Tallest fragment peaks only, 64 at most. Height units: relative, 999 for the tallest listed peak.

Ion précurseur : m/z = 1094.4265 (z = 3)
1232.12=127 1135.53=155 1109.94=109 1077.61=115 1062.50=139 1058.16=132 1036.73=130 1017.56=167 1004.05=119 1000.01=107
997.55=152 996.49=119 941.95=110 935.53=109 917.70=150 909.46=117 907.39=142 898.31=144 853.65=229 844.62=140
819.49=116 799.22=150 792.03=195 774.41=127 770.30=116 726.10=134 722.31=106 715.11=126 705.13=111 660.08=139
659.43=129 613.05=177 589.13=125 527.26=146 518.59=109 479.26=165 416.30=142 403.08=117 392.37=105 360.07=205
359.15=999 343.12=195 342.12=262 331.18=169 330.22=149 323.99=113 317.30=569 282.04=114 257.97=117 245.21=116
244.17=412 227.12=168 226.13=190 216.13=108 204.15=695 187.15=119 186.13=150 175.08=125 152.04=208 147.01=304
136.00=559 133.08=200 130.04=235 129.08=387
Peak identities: 147.01 -> y1 +K | 204.15 -> y2 +G | 317.30 -> y3 +L | 416.30 -> y4 +V | 659.43 -> y6 +NE | 330.22 -> y6(2+) | 774.41 -> y7 +D | 244.17 -> b2 +DQ | 359.15 -> b3 +D | 722.31 -> b6 +LYS | 129.08 -> y1-H2O | 186.13 -> y2-H2O | 613.05 -> y11-H3PO4(2+) | 1109.94 -> y19-H3PO4(2+) | 226.13 -> b2-H2O | 342.12 -> b3-NH3 | 1000.01 -> b17-H3PO4(2+) | 216.13 -> a2 | 331.18 -> a3 | 136.00 -> Y immonium | 360.07 -> b3 iso1
ID: DQDLYSDKS[Phospho]DKENDPEHDES[Phospho]DNEVLGK
Confidence: medium
Close rivals: DQDLYS[Phospho]DKSDKENDPEHDES[Phospho]DNEVLGK - very low; DQDLYS[Phospho]DKS[Phospho]DKENDPEHDESDNEVLGK - very low
From protein: Oxysterol-binding protein-related protein 8 (Osbpl8, B9EJ86)
Protein's organism: Mus musculus

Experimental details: Source species: Mus musculus. The instrument used was Orbitrap Fusion Lumos. Expect fragment mass errors of up to 0.5 m/z.